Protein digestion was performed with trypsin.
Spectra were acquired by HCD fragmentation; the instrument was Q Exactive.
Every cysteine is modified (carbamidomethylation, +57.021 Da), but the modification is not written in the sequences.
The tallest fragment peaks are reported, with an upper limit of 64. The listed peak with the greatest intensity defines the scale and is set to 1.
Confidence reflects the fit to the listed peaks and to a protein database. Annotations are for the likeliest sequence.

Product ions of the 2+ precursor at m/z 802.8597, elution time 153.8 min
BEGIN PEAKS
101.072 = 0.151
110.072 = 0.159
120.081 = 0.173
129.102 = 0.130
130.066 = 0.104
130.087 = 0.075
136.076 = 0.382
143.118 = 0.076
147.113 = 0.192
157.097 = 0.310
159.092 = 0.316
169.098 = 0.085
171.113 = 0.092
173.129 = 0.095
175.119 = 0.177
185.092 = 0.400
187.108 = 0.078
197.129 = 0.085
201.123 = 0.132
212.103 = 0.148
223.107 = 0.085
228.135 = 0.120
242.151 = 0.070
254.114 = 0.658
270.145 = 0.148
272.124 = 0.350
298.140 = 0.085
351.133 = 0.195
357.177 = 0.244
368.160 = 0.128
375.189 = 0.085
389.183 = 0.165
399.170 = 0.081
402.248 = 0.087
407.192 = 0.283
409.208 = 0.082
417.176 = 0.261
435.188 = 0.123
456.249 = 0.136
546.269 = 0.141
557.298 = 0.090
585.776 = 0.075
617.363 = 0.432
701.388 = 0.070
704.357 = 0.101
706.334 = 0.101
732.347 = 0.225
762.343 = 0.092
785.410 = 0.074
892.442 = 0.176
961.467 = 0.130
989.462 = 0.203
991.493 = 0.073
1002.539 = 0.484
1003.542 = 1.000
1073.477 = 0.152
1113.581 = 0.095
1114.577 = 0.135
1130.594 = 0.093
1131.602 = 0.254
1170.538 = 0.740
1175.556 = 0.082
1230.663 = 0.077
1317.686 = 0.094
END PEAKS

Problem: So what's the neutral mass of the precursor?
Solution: It comes to 1603.705 Da, via (m/z − 1.00728) × 2.

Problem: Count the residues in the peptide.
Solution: 13 residues in total.

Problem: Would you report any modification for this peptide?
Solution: No, nothing to report.

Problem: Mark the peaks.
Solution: {"368.160": "y_2 +WY", "762.343": "y_5 +HWA", "1073.477": "y_8 +PVD", "1170.538": "y_9 +P", "585.776": "y_9++", "185.092": "b_2 +SP", "272.124": "b_3 +S", "435.188": "b_4 +Y", "254.114": "b_3-H2O", "417.176": "b_4-H2O", "157.097": "a_2", "407.192": "a_4", "409.208": "PPVD internal", "546.269": "PPVDH internal", "706.334": "PVDHWA internal", "732.347": "PPVDHW internal", "110.072": "immonium H", "136.076": "immonium Y", "159.092": "immonium W"}

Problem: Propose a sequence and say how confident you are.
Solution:
1) SPSYPPVDHWAWY 99%

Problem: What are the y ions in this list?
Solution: y2, y5, y8 and y9.